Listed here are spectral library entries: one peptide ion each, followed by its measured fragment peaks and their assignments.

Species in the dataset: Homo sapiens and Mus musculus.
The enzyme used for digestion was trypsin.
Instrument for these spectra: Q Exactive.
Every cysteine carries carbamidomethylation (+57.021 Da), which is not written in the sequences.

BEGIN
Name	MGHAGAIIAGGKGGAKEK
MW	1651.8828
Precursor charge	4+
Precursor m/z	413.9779
#mz;intensity;annotation
120.081;36;
129.093;6;
129.102;100;y1-H2O
130.086;17;y1-NH3
136.075;8;
147.113;18;y1
157.133;5;
173.128;5;
175.119;11;
185.165;7;
186.123;11;
201.122;4;
219.148;10;
226.120;4;
243.145;3;internal GGK
251.166;14;
258.144;5;y2-H2O
272.171;19;
276.155;7;y2
296.170;3;
305.661;6;
314.179;4;internal AGGK
338.507;5;
343.171;35;
364.691;8;
378.704;4;
386.214;44;
402.282;6;
407.231;5;y9-H2O^2
408.535;4;
409.221;4;
416.238;33;y9^2
437.243;10;
442.751;7;y10-H2O^2
443.239;5;y10-NH3^2
451.241;41;
451.754;68;y10^2
454.184;4;b5
466.276;4;
497.229;4;a6
498.940;3;
506.276;4;
506.770;7;
508.296;15;y11^2
515.364;7;
525.223;34;b6
532.299;5;y5
546.795;14;
553.305;4;
555.323;12;
562.813;5;
563.310;9;
572.323;4;
581.303;18;
589.329;21;y6
610.311;5;a7
638.304;25;b7
710.363;5;
728.375;23;
741.394;5;
774.429;5;
831.465;9;y9
1068.420;4;
1201.620;4;
END
Probability correct: 0.99

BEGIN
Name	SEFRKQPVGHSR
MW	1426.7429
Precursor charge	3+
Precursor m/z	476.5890
#mz;intensity;annotation
102.055;5;immonium E
110.071;16;immonium H
128.883;4;
129.102;45;
130.086;5;
147.112;5;
149.045;14;
154.050;7;
161.740;4;
167.055;50;
169.133;9;
175.119;14;y1
189.086;17;a2
201.124;4;
217.082;11;b2
220.926;15;
221.084;22;
225.042;49;
227.022;5;
239.094;100;
243.056;5;
260.048;4;
264.954;6;
295.103;79;
299.062;52;
303.177;65;
313.114;16;
313.953;6;
326.176;4;
326.678;15;y6^2
331.964;9;
333.189;8;
351.844;7;
355.069;7;
357.212;13;
357.519;51;
369.121;68;
379.700;8;b6-H2O^2
382.194;5;y7-NH3^2
384.690;35;
388.705;10;b6^2
437.232;6;b7^2
456.231;39;y4
465.241;5;
470.914;14;prec-NH3^3
471.242;10;
472.766;11;
527.262;23;
535.776;18;
555.296;13;y5
560.326;8;internal FRKQ
562.793;36;
606.340;21;y10^2
615.318;7;
648.347;13;b5
652.352;31;y6
670.860;7;y11^2
698.456;5;
776.405;11;b6
1476.804;5;
END
Probability correct: 0.99

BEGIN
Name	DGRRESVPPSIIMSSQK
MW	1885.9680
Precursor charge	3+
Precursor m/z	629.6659
#mz;intensity;annotation
130.086;31;y1-NH3
136.075;33;
147.112;48;y1
155.081;16;
172.107;12;
175.118;28;
178.053;48;
210.025;38;
240.134;12;
258.144;15;y2-NH3
267.957;13;
386.706;17;
449.232;12;y4
454.751;12;
541.275;13;b10^2
544.293;17;y10^2
580.279;14;y5
589.330;15;
591.321;40;y16^3
591.653;53;y16^3+i
597.815;35;b11^2
603.680;21;
609.352;43;
615.356;73;
617.379;20;
617.655;13;
620.840;20;
621.332;22;
623.663;41;prec-H2O^3
624.000;100;prec-NH3^3
624.344;61;
638.850;15;
639.350;17;internal PPSIIM
654.358;50;b12^2
688.879;12;
719.875;28;b13^2
731.896;23;
749.392;13;
754.889;12;b14-NH3^2
755.395;15;b14-NH3^2+i
763.389;18;b14^2
767.924;13;
783.379;13;b7-NH3
793.413;12;
797.899;16;b15-H2O^2
798.401;21;b15-NH3^2
806.908;20;b15^2
807.410;24;b15^2+i
815.926;12;
816.437;15;
817.044;12;
844.462;26;
844.953;35;
856.937;15;
857.439;21;
862.435;14;b16-NH3^2
862.935;17;b16-NH3^2+i
870.934;22;b16^2
871.936;25;
879.963;18;
908.489;19;
925.570;55;
1087.588;12;y10
1130.574;13;
END
Probability correct: 0.99

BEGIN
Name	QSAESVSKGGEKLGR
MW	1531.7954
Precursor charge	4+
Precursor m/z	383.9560
#mz;intensity;annotation
126.055;30;
129.102;97;
131.081;25;internal SA-CO
136.073;5;
154.050;6;
155.081;8;
159.076;16;internal SA
159.113;31;internal SV-CO
171.076;28;
173.092;22;internal AE-CO
173.116;5;y3^2
175.119;11;y1
187.107;9;internal SV
198.087;11;b2-H2O
198.124;5;internal SK-H2O
199.071;16;b2-NH3
201.087;19;internal AE
216.134;25;internal SK
224.102;9;
232.140;38;y2
237.163;7;y4^2
239.971;12;
240.134;4;
257.981;6;
269.124;7;b3-H2O
270.106;7;b3-NH3
288.119;4;internal SAE
311.180;8;y9^3
344.204;5;y10^3
345.224;49;y3
355.207;4;
358.705;27;y7^2
373.216;13;y11^3
379.453;14;prec-H2O^4
379.701;7;prec-NH3^4
398.168;13;b4-H2O
404.218;8;
410.226;51;
414.239;5;y8-NH3^2
422.753;25;y8^2
427.900;6;
428.233;8;
433.906;5;
439.907;5;y13^3
448.749;5;
457.266;7;y9-H2O^2
457.761;5;
459.220;5;
466.269;100;y9^2
467.188;21;
473.319;13;y4
485.200;20;b5-H2O
486.195;5;
515.803;14;y10^2
550.313;4;y11-H2O^2
559.319;50;y11^2
569.301;5;
587.309;7;
614.834;25;y12-H2O^2
623.842;20;y12^2
659.381;10;y6
716.404;65;y7
844.497;6;y8
931.530;12;y9
END
Probability correct: 0.99